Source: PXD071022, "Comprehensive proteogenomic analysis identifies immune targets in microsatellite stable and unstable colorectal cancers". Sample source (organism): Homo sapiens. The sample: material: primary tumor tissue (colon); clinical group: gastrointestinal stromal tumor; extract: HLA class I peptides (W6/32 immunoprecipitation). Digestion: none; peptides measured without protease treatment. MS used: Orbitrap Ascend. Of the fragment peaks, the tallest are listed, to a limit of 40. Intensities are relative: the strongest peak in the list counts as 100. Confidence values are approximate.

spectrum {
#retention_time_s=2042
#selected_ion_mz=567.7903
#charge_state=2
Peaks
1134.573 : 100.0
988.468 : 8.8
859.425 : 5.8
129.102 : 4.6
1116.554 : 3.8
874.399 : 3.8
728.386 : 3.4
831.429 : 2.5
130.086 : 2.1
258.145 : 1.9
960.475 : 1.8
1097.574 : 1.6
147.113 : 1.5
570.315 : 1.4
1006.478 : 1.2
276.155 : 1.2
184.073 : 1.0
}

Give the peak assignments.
{"147.113": "y1+ +K", "276.155": "y2+ +E", "570.315": "b4+", "728.386": "b6+ +GT", "859.425": "b7+ +M", "988.468": "b8+ +E", "129.102": "y1-H2O+", "130.086": "y1-NH3+", "258.145": "y2-H2O+", "831.429": "a7+", "960.475": "a8+", "1134.573": "prec+"}

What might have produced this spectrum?
1) RVWQGTMEK 0.99